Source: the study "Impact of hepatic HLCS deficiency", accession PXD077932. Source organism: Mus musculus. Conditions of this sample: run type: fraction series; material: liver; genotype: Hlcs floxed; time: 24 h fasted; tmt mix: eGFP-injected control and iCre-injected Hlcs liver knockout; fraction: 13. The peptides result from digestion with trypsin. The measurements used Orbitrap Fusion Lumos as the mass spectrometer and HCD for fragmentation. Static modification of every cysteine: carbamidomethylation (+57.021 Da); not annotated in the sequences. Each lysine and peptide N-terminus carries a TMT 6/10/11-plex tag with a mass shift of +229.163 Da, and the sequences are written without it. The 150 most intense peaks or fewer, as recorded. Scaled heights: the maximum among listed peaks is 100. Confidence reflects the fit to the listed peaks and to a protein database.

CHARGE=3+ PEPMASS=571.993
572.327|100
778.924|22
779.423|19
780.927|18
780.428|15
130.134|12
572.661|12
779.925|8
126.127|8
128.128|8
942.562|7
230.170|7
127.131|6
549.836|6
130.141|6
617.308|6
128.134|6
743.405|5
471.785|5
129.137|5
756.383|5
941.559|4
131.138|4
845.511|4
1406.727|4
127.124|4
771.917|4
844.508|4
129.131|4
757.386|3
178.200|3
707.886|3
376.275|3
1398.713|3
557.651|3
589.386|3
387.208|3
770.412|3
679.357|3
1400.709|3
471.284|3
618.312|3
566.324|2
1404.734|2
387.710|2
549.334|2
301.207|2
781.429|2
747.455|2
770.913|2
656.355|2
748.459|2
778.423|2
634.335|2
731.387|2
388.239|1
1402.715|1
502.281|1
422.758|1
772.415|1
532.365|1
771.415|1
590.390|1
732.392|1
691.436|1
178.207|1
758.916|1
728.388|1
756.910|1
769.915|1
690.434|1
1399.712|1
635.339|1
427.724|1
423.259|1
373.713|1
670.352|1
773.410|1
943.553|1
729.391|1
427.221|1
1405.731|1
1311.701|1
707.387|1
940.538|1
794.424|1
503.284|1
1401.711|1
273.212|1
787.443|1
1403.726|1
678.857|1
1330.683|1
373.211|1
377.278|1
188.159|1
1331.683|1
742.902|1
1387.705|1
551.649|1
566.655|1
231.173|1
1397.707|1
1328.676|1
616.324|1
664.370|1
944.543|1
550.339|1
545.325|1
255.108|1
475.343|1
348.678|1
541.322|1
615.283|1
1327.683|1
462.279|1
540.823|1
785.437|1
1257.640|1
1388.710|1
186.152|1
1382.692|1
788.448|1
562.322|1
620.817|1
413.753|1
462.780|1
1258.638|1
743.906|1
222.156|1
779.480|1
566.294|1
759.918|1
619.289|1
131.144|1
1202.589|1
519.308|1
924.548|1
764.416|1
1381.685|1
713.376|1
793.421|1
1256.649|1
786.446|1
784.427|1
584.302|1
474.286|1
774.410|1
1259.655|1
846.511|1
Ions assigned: 126.127 (reporter), 127.124 (reporter), 127.131 (reporter), 128.128 (reporter), 128.134 (reporter), 129.131 (reporter), 129.137 (reporter), 130.134 (reporter), 130.141 (reporter), 131.138 (reporter), 131.144 (reporter), 230.170 (whole tag), 231.173 (whole tag+i), 273.212 (a1), 301.207 (b1), 376.275 (y1), 377.278 (y1+i), 387.208 (b5²⁺), 387.710 (b5²⁺+i), 388.239 (b2), 413.753 (y7-H2O²⁺), 422.758 (y7²⁺), 423.259 (y7²⁺+i), 427.221 (b6-NH3²⁺), 462.279 (y8-H2O²⁺), 462.780 (y8-H2O²⁺+i), 471.284 (y8²⁺), 474.286 (a3), 475.343 (y2), 502.281 (b3), 503.284 (b3+i), 532.365 (y3), 540.823 (y9-NH3²⁺), 541.322 (y9-NH3²⁺+i), 549.334 (y9²⁺), 589.386 (y4), 590.390 (y4+i), 617.308 (b4), 618.312 (b4+i), 690.434 (y5), 707.387 (y12²⁺), 747.455 (y6), 748.459 (y6+i), 756.383 (b5-NH3), 757.386 (b5-NH3+i), 844.508 (y7), 941.559 (y8)
Match: ASNDRPPGTGGVK (0.99)
Mods: only the fixed ones; Backbone bonds with an ion: 12 of 12; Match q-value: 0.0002; Organism: Mus musculus; Measured neutral mass: 1712.957 Da; Residues the ladder does not order: none